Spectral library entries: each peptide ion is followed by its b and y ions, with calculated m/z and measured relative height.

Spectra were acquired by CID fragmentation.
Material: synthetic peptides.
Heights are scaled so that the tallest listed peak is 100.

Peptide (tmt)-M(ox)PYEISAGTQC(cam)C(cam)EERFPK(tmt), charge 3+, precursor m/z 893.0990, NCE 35
[376.276, 16] y1
[377.206, 14] b1
[388.753, 12] y4^2+
[453.274, 10] y5^2+
[473.328, 14] y2
[474.258, 5] b2
[517.795, 5] y6^2+
[597.811, 4] y7^2+
[620.397, 6] y3
[637.322, 2] b3
[677.826, 4] y8^2+
[741.855, 5] y9^2+
[766.364, 6] b4
[776.498, 6] y4
[792.379, 6] y10^2+
[820.890, 17] y11^2+
[879.448, 8] b5
[899.924, 8] y13^2+
[905.541, 1] y5
[956.466, 19] y14^2+
[966.480, 2] b6
[1020.988, 10] y15^2+
[1029.450, 4] b15^2+
[1034.583, 2] y6
[1037.517, 4] b7
[1094.539, 2] b8
[1102.984, 8] b16^2+
[1151.046, 77] y17^2+
[1151.511, 100] b17^2+
[1194.614, 1] y7
[1195.587, 4] b9
[1323.645, 1] b10
[1483.676, 2] b11
[1583.751, 2] y10
[1640.772, 1] y11
[1711.809, 1] y12
[1772.749, 1] b13
[1901.792, 4] b14

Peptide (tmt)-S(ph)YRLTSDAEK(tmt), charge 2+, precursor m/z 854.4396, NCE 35
[376.276, 20] y1
[397.169, 5] b1
[505.318, 5] y2
[574.827, 5] y8^2+
[576.355, 100] y3
[656.359, 14] y9^2+
[666.805, 4] b9^2+
[691.382, 8] y4
[716.333, 4] b3
[778.414, 9] y5
[829.417, 5] b4
[879.462, 7] y6
[930.465, 2] b5
[992.546, 9] y7
[1017.497, 2] b6
[1132.524, 36] b7
[1148.647, 3] y8
[1203.561, 2] b8
[1311.711, 10] y9
[1332.603, 8] b9

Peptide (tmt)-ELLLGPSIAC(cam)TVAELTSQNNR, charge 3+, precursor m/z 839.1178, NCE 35
[289.162, 5] y2
[359.213, 5] b1
[403.205, 28] y3
[472.297, 12] b2
[481.239, 3] y8^2+
[516.757, 4] y9^2+
[531.263, 34] y4
[566.291, 4] y10^2+
[585.381, 23] b3
[618.295, 100] y5
[696.830, 8] y12^2+
[698.465, 58] b4
[719.343, 61] y6
[732.349, 14] y13^2+
[755.486, 23] b5
[788.891, 11] y14^2+
[832.427, 16] y7
[852.539, 5] b6
[909.444, 3] y17^2+
[939.571, 5] b7
[961.470, 34] y8
[965.986, 5] y18^2+
[1022.528, 9] y19^2+
[1032.507, 31] y9
[1052.655, 18] b8
[1079.070, 3] y20^2+
[1123.692, 14] b9
[1131.575, 7] y10
[1232.623, 3] y11
[1283.723, 7] b10
[1384.771, 3] b11
[1392.654, 3] y12
[1483.839, 9] b12
[1554.876, 3] b13
[1683.919, 4] b14

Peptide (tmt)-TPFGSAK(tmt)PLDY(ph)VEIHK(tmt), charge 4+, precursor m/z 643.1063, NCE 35
[257.171, 41] y2^2+
[313.713, 25] y3^2+
[331.218, 16] b1
[376.276, 49] y1
[378.234, 5] y4^2+
[427.768, 2] y5^2+
[428.271, 2] b2
[513.335, 71] y2
[549.283, 26] y6^2+
[574.347, 84] b7^2+
[575.339, 60] b3
[593.999, 6] y10^3+
[606.797, 3] y7^2+
[617.678, 2] y11^3+
[622.874, 3] b8^2+
[626.419, 16] y3
[632.361, 13] b4
[663.339, 2] y8^2+
[665.695, 15] y13^3+
[679.416, 17] b9^2+
[711.865, 26] y9^2+
[714.718, 8] y14^3+
[719.393, 4] b5
[732.050, 24] b15^3+
[736.929, 75] b10^2+
[747.069, 31] y15^3+
[755.461, 13] y4
[790.430, 5] b6
[854.530, 2] y5
[858.444, 30] b11^2+
[890.494, 1] y10^2+
[907.978, 22] b12^2+
[926.013, 1] y11^2+
[969.529, 1] y12^2+
[972.500, 100] b13^2+
[998.039, 1] y13^2+
[1029.042, 40] b14^2+
[1147.688, 5] b7
[1422.723, 1] y9

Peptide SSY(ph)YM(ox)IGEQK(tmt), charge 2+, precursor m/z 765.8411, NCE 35
[376.276, 35] y1
[402.245, 2] y5^2+
[418.101, 10] b3
[475.763, 3] y6^2+
[504.334, 22] y2
[557.294, 4] y7^2+
[581.164, 11] b4
[633.377, 11] y3
[678.809, 6] y8^2+
[690.398, 100] y4
[722.325, 17] y9^2+
[728.200, 27] b5
[803.482, 39] y5
[841.284, 32] b6
[898.305, 5] b7
[950.518, 21] y6
[1027.348, 14] b8
[1113.581, 19] y7
[1155.406, 19] b9
[1356.611, 3] y8

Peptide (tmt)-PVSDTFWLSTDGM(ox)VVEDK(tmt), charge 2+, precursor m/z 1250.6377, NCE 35
[376.276, 38] y1
[426.291, 15] b2
[491.303, 15] y2
[620.345, 23] y3
[628.350, 77] b4
[719.414, 23] y4
[729.398, 15] b5
[818.482, 15] y5
[876.466, 46] b6
[1022.539, 69] y7
[1062.546, 62] b7
[1137.566, 15] y8
[1175.630, 92] b8
[1262.662, 38] b9
[1325.646, 23] y10
[1438.730, 15] y11
[1478.736, 100] b11
[1624.809, 8] y12
[1872.925, 15] y14

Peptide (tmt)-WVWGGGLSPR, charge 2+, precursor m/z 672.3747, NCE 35
[272.172, 7] y2
[359.204, 3] y3
[415.219, 4] y8^2+
[416.250, 69] b1
[472.288, 2] y4
[515.318, 53] b2
[529.309, 3] y5
[586.331, 9] y6
[643.352, 38] y7
[701.397, 18] b3
[758.419, 9] b4
[815.440, 7] b5
[829.432, 100] y8
[872.462, 22] b6
[928.500, 86] y9
[985.546, 25] b7
[1072.578, 39] b8
[1169.630, 6] b9

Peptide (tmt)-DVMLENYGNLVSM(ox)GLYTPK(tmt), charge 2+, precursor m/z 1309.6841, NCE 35
[376.276, 10] y1
[444.266, 14] b2
[473.328, 100] y2
[574.376, 31] y3
[575.306, 38] b3
[688.390, 28] b4
[737.440, 28] y4
[817.433, 45] b5
[850.524, 7] y5
[907.545, 34] y6
[931.476, 41] b6
[1054.580, 10] y7
[1094.539, 41] b7
[1141.612, 45] y8
[1151.560, 17] b8
[1240.681, 17] y9
[1265.603, 38] b9
[1353.765, 7] y10
[1378.687, 45] b10
[1467.808, 3] y11
[1477.756, 69] b11
[1524.829, 17] y12
[1564.788, 10] b12
[1687.893, 7] y13
[1711.823, 3] b13
[1801.936, 10] y14
[1881.929, 7] b15
[1930.978, 3] y15

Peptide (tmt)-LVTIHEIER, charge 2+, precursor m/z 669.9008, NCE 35
[304.162, 3] y2
[343.254, 76] b1
[397.260, 33] b5^2+
[398.719, 6] y6^2+
[417.246, 65] y3
[442.323, 52] b2
[461.782, 83] b6^2+
[518.324, 41] b7^2+
[543.370, 46] b3
[546.288, 16] y4
[582.845, 78] b8^2+
[656.454, 57] b4
[683.347, 30] y5
[793.513, 30] b5
[796.431, 25] y6
[897.479, 70] y7
[922.556, 65] b6
[996.547, 100] y8
[1035.640, 16] b7
[1164.683, 76] b8

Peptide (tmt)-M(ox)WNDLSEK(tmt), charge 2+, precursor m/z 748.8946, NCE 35
[376.276, 33] y1
[592.350, 33] y3
[705.434, 100] y4
[792.355, 50] b4
[1121.513, 17] b7

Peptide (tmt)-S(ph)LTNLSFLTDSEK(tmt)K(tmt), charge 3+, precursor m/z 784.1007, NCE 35
[367.270, 9] y2^2+
[376.276, 25] y1
[397.169, 5] b1
[431.792, 2] y3^2+
[475.308, 84] y4^2+
[510.253, 2] b2
[532.821, 6] y5^2+
[583.345, 10] y6^2+
[611.300, 2] b3
[639.887, 6] y7^2+
[713.421, 16] y8^2+
[725.343, 12] b4
[733.534, 14] y2
[756.937, 100] y9^2+
[813.479, 11] y10^2+
[838.427, 5] b5
[862.576, 5] y3
[870.501, 14] y11^2+
[921.025, 11] y12^2+
[925.459, 11] b6
[949.608, 8] y4
[977.567, 27] y13^2+
[988.013, 5] b13^2+
[1064.635, 5] y5
[1072.528, 1] b7
[1165.683, 6] y6
[1185.612, 1] b8
[1278.767, 2] y7
[1286.660, 2] b9
[1401.686, 6] b10
[1512.867, 1] y9